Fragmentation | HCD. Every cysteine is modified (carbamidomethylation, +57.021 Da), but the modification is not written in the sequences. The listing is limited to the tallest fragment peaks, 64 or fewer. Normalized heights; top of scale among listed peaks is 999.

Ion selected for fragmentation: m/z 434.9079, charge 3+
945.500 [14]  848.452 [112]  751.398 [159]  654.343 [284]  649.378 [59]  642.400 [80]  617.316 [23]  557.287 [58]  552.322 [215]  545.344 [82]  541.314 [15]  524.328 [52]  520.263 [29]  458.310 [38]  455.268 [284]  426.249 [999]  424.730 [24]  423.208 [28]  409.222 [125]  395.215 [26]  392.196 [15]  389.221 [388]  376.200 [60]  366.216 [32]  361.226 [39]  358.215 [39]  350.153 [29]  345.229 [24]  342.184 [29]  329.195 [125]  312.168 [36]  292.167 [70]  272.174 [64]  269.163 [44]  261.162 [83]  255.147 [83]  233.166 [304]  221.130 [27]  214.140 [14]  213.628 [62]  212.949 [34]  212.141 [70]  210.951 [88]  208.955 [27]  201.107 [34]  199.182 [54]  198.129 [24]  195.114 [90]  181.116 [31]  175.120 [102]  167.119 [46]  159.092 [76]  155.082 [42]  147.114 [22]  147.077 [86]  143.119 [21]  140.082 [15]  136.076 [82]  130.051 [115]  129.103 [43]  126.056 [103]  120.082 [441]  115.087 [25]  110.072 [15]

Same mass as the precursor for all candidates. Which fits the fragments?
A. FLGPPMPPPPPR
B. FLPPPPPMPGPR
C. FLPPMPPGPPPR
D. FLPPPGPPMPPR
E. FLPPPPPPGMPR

B, FLPPPPPMPGPR. The counts of b and y ions that match are 3 for A, 17 for B, 8 for C, 11 for D and 14 for E.

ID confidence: 0.99
Ions assigned:
- y4, 426.249
- imm(F), 120.082
- internal PPPP, 389.221
- a2, 233.166
- y6, 654.343
- b4, 455.268
- b5, 552.322
- y7, 751.398
- y3, 329.195
- y4-NH3, 409.222
- y8, 848.452
- y1, 175.120
- internal PP, 195.114
- b2, 261.162
- y2-NH3, 255.147
- internal PPP, 292.167
- y2, 272.174
- y4 2+, 213.628
- y7 2+, 376.200
- b6, 649.378
- y5, 557.287
- a5, 524.328
- internal PP-CO, 167.119
- internal PG, 155.082
- b3, 358.215
- y3-NH3, 312.168
- internal PPPPM, 520.263
- internal PPPM, 423.208
- y8 2+, 424.730
- internal PPPPPM, 617.316
- y9, 945.500